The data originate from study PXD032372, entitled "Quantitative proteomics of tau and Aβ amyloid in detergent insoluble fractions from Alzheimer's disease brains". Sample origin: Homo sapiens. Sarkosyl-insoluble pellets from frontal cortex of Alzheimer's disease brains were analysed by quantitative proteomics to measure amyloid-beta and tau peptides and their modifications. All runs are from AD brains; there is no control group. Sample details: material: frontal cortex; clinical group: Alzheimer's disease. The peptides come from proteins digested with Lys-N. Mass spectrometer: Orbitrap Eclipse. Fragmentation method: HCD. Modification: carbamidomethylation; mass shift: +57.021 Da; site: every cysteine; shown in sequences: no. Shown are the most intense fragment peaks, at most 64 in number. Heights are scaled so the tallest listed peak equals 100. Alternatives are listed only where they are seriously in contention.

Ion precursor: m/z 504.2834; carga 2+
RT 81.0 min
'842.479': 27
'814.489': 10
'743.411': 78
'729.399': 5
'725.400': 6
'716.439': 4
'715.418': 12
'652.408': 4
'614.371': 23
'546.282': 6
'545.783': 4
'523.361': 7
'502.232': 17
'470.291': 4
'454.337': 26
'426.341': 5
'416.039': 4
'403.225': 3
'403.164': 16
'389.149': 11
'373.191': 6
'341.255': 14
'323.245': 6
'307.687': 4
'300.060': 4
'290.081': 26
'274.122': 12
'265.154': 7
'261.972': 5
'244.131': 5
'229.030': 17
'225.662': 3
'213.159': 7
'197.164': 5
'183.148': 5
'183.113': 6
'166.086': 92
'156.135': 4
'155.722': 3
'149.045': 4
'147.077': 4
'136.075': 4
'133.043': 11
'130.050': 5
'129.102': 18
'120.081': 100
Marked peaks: 166.086 = y1, 265.154 = y2, 341.255 = b3, 454.337 = b4, 614.371 = b5, 307.687 = b5(2+), 743.411 = b6, 842.479 = b7, 323.245 = b3-H2O, 725.400 = b6-H2O, 426.341 = a4, 715.418 = a6, 814.489 = a7, 213.159 = internal-LV, 274.122 = internal-LC, 290.081 = internal-CE, 373.191 = internal-VLC, 389.149 = internal-CEV, 403.164 = internal-LCE, 502.232 = internal-VLCE, 120.081 = imm F, 133.043 = imm C(cam)
Matches:
- KLVLCEVF [99%]
Calculated monoisotopic mass: 1006.5521 Da; Explained intensity: 79%; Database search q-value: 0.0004; Species: Homo sapiens; Residues whose order the peaks leave open: K1-V3